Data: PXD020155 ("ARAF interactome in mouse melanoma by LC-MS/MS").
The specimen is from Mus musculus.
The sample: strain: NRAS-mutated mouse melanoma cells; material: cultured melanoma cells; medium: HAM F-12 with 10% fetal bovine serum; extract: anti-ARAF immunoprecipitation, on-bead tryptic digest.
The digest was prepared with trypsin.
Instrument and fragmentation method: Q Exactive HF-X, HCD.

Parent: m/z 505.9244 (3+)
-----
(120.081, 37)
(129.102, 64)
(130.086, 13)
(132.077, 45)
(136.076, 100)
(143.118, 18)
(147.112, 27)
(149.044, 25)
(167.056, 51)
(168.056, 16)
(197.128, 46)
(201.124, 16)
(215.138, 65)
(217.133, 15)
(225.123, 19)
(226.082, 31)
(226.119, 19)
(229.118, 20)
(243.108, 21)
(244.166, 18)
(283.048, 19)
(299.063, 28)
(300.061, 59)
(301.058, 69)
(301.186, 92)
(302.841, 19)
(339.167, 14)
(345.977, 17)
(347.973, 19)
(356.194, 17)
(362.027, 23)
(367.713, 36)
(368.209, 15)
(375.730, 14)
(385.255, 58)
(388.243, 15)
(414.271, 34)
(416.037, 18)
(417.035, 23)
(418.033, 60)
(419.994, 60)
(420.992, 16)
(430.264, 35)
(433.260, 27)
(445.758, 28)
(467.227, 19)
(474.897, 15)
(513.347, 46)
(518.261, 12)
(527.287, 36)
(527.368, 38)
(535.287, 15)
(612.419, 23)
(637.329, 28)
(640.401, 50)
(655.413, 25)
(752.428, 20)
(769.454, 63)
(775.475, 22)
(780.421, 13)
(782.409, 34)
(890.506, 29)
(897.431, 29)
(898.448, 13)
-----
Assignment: NQGYYDYVKPRL
Confidence in the match: 0.99
PTMs: none; Molecular formula: C70H102N18O20; Theoretical neutral mass: 1514.7518 Da; Precursor error: -0.3 ppm; Backbone bonds with an ion: 7 of 11; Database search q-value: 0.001; Protein match: 2-oxoglutarate dehydrogenase complex component E1 (Ogdh, Q60597); Location: 962-973; Organism: Mus musculus; Neutral mass: 1514.751 Da; Order not fixed by the main ion series: N1-Q2, G3-Y4, P10-L12
Ion assignments:
136.076	Y immonium
226.082	b2-NH3
243.108	b2
385.255	y3
388.243	y6^2+
445.758	y7^2+
513.347	y4
527.287	y8^2+
612.419	y5
637.329	y10^2+
775.475	y6
890.506	y7